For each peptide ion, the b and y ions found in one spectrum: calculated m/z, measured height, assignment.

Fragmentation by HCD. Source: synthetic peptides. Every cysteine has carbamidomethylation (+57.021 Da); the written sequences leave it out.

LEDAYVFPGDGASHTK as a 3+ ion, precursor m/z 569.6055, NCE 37
147.113|0.05 y1; 243.134|0.29 b2
248.160|0.13 y2; 300.659|0.02 y6^2
358.161|0.28 b3; 385.219|0.20 y3
386.683|0.01 y8^2; 429.198|0.16 b4
435.209|0.82 y9^2; 472.251|0.19 y4
508.743|0.11 y10^2; 543.289|0.05 y5
592.261|0.15 b5; 600.310|0.37 y6
691.330|0.05 b6; 715.337|0.19 y7
772.358|0.57 y8; 869.411|1.00 y9
1016.480|0.20 y10; 1115.548|0.05 y11

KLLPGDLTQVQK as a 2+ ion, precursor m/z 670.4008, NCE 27
147.113|0.04 y1; 242.186|0.06 b2
275.171|0.04 y2; 355.270|0.35 b3
374.240|0.03 y3; 493.269|0.14 y9^2
502.298|0.02 y4; 549.811|0.17 y10^2
603.346|0.02 y5; 624.372|0.03 b6
716.430|0.05 y6; 737.456|0.01 b7
831.457|0.01 y7; 838.503|0.01 b8
888.479|0.05 y8; 966.562|0.05 b9
985.531|1.00 y9; 1065.630|0.07 b10
1098.615|0.19 y10; 1193.689|0.03 b11
1211.699|0.08 y11

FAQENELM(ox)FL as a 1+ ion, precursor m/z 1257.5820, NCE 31
219.113|0.19 b2; 347.171|0.64 b3
426.206|0.47 y3; 476.214|0.53 b4
590.257|0.28 b5; 719.299|1.00 b6
832.384|0.35 b7; 979.419|0.22 b8

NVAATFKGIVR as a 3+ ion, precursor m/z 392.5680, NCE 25
175.119|0.04 y1; 214.119|0.08 b2
274.187|0.05 y2; 286.698|0.03 y5^2
360.232|0.10 y6^2; 387.271|0.01 y3
410.756|0.22 y7^2; 444.293|0.28 y4
446.274|0.28 y8^2; 481.793|1.00 y9^2
531.327|0.10 y10^2; 572.388|0.10 y5
719.456|0.08 y6; 820.504|0.05 y7
891.541|0.01 y8

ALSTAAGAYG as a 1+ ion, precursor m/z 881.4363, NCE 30
185.128|0.57 b2; 239.103|1.00 y2
272.160|0.37 b3; 310.140|0.12 y3
367.161|0.16 y4; 373.208|0.24 b4
438.198|0.24 y5; 444.245|1.00 b5
515.282|0.39 b6; 572.304|0.82 b7
643.341|0.73 b8; 806.404|0.22 b9

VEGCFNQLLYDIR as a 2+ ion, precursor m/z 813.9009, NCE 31
175.119|0.27 y1; 229.118|0.33 b2
286.140|0.18 b3; 288.203|1.00 y2
403.230|0.26 y3; 446.170|0.11 b4
566.293|0.46 y4; 679.377|0.54 y5
792.461|0.42 y6; 835.340|0.04 b7
920.520|0.25 y7; 1034.563|0.49 y8
1181.631|0.47 y9; 1341.662|0.10 y10
1398.683|0.39 y11

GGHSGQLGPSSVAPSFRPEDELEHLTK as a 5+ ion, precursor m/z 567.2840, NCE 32
147.113|0.09 y1; 248.160|0.15 y2
249.655|0.04 y4^2; 252.109|0.08 b3
262.614|0.02 b6^2; 314.177|0.01 y5^2
319.156|0.04 b7^2; 339.141|0.09 b4
347.667|0.08 b8^2; 361.245|0.11 y3
370.719|0.03 y6^2; 396.163|0.05 b5
435.240|0.02 y7^2; 439.709|0.02 b10^2
483.225|0.03 b11^2; 498.303|0.16 y4
524.221|0.44 b6; 532.760|0.01 b12^2
534.270|0.02 y13^3; 566.621|0.77 y14^3
568.278|0.12 b13^2; 590.300|0.15 y15^3
605.801|0.02 y10^2; 627.346|0.08 y5
637.305|0.20 b7; 652.334|0.02 y17^3
655.313|0.04 b20^3; 683.852|0.01 y11^2
694.327|0.48 b8; 713.695|0.07 y19^3
740.430|0.04 y6; 757.386|0.09 y12^2
800.902|0.29 y13^2; 811.905|0.04 b17^2
849.428|1.00 y14^2; 869.473|0.05 y7
878.411|0.01 b10; 884.947|0.50 y15^2
934.481|0.10 y16^2; 977.997|0.11 y17^2
984.500|0.02 y8; 1021.513|0.12 y18^2
1210.595|0.02 y10

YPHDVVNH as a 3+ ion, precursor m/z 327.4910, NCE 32
156.077|1.00 y1; 257.108|0.02 b4^2
270.120|0.42 y2; 360.675|0.37 y6^2
369.188|0.16 y3; 398.182|0.03 b3
409.201|0.04 y7^2; 468.257|0.06 y4
513.209|0.04 b4; 583.283|0.19 y5
720.342|0.09 y6

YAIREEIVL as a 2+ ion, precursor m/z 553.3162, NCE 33
132.102|0.24 y1; 231.170|0.16 y2
235.108|0.06 b2; 381.693|0.06 b6^2
504.293|0.03 b4; 633.336|0.03 b5
758.441|0.02 y6; 762.378|1.00 b6
871.525|0.05 y7; 875.462|0.98 b7
942.562|0.02 y8; 974.531|0.28 b8

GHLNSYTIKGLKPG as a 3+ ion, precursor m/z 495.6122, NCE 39
173.092|1.00 y2; 195.088|0.96 b2
300.197|0.04 y6^2; 301.187|0.13 y3
308.172|0.25 b3; 387.182|0.04 b7^2
422.215|0.07 b4; 471.293|0.11 y5
509.247|0.14 b5; 599.388|0.14 y6
672.310|0.06 b6; 712.472|0.02 y7
773.358|0.04 b7; 813.519|0.02 y8
886.442|0.02 b8

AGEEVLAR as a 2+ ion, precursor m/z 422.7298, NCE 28
129.066|0.34 b2; 175.119|0.17 y1
229.658|0.06 y4^2; 246.156|0.40 y2
258.108|0.23 b3; 358.701|0.01 y6^2
359.240|0.76 y3; 387.151|0.13 b4
387.211|0.02 y7^2; 458.309|0.78 y4
486.219|0.03 b5; 587.351|1.00 y5
716.394|0.33 y6; 773.415|0.54 y7

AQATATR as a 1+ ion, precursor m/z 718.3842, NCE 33
175.119|1.00 y1; 200.103|0.67 b2
271.140|0.51 b3; 276.167|0.14 y2
347.204|0.13 y3; 372.188|0.41 b4
443.225|0.22 b5; 448.251|0.12 y4
519.289|0.17 y5; 544.273|0.10 b6

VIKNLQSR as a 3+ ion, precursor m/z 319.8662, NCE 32
175.119|0.16 y1; 213.160|0.02 b2
262.151|0.21 y2; 390.210|0.16 y3
429.761|0.02 y7^2; 455.298|0.02 b4
503.294|0.29 y4; 617.337|1.00 y5
745.432|0.16 y6

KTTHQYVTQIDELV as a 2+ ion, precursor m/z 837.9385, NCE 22
118.086|0.01 y1; 231.170|0.07 y2
360.213|0.03 y3; 468.257|0.03 b4
475.240|0.03 y4; 544.280|0.05 b9^2
588.324|0.02 y5; 596.315|0.04 b5
600.822|0.07 b10^2; 658.336|0.17 b11^2
716.383|0.02 y6; 722.857|0.84 b12^2
723.367|0.38 y12^2; 759.378|0.03 b6
779.399|1.00 b13^2; 817.430|0.04 y7
858.447|0.11 b7; 959.495|0.03 b8
1079.562|0.02 y9; 1087.553|0.06 b9
1200.637|0.08 b10; 1315.664|0.04 b11
1444.707|0.03 b12; 1445.727|0.02 y12